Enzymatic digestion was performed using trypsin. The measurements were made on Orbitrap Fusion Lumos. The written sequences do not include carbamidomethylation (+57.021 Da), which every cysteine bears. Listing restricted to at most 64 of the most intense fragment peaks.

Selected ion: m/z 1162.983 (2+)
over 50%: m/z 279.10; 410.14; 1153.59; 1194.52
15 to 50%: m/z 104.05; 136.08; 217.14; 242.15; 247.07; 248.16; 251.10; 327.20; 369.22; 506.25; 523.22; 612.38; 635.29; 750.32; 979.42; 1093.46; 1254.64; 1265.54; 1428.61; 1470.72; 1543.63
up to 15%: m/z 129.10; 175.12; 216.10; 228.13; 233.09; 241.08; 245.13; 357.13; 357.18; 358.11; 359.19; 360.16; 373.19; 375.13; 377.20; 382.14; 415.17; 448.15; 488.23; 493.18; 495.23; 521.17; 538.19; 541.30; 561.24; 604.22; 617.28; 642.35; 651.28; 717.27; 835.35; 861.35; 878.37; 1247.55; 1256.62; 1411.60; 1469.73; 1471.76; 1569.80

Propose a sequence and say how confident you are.
YDMLQMDYATNTQDEEETK 0.99

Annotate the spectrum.
y2 = 248.16 | y3 = 377.20 | y4 = 506.25 | y5 = 635.29 | y6 = 750.32 | y7 = 878.37 | y8 = 979.42 | y9 = 1093.46 | y10 = 1194.52 | y11 = 1265.54 | y12 = 1428.61 | y13 = 1543.63 | b2 = 279.10 | b3 = 410.14 | b4 = 523.22 | b5 = 651.28 | y1-H2O = 129.10 | y3-H2O = 359.19 | y4-H2O = 488.23 | y5-H2O = 617.28 | y7-NH3 = 861.35 | y11-H2O = 1247.55 | y12-NH3 = 1411.60 | a2 = 251.10 | a3 = 382.14 | a4 = 495.23 | int. TN = 216.10 | int. ML-CO = 217.14 | int. LQ = 242.15 | int. ML = 245.13 | int. DM = 247.07 | int. DML = 360.16 | int. MLQ = 373.19 | int. QMD = 375.13 | int. QMDY = 538.19 | immonium M = 104.05 | immonium Y = 136.08